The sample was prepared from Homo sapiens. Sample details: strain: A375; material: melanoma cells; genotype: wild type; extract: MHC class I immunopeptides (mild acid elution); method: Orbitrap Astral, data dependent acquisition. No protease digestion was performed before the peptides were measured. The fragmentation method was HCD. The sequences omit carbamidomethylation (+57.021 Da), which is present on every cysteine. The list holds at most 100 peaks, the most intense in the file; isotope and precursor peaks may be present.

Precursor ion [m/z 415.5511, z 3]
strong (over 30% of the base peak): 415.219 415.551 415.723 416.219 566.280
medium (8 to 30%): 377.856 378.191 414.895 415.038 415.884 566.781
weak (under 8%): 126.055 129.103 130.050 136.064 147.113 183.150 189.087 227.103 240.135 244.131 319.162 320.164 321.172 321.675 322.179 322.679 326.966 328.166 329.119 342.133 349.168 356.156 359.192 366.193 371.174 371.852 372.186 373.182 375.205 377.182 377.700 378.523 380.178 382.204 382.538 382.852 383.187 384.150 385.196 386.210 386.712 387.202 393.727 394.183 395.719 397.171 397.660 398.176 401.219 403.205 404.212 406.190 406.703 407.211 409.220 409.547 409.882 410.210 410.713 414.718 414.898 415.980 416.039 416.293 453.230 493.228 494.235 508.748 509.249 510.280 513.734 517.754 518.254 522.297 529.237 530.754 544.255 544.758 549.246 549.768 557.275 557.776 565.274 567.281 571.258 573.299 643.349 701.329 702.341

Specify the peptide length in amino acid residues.
Peptide length = 10 residues.

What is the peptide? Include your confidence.
1. LPEDEEEKKK: 99%

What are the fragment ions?
566.280: y_9++, 415.551: p+++, 415.884: p+++ isotope, 566.781: y_9++ isotope, 377.856: y_9+++, 378.191: y_9+++ isotope, 409.547: p-H2O+++, 517.754: y_8++, 129.103: y_1-H2O, 409.882: p-H2O+++ isotope, 557.275: y_9-H2O++, 322.179: b_3-H2O, 567.281: y_9++ 2nd isotope, 508.748: y_8-H2O++, 557.776: y_9-H2O++ isotope, 518.254: y_8++ isotope, 147.113: y_1, 453.230: y_7++, 387.202: y_6-NH3++, 183.150: a_2, 395.719: y_6++, 378.523: y_9+++ 2nd isotope, 549.768: b_9++, 509.249: y_8-H2O++ isotope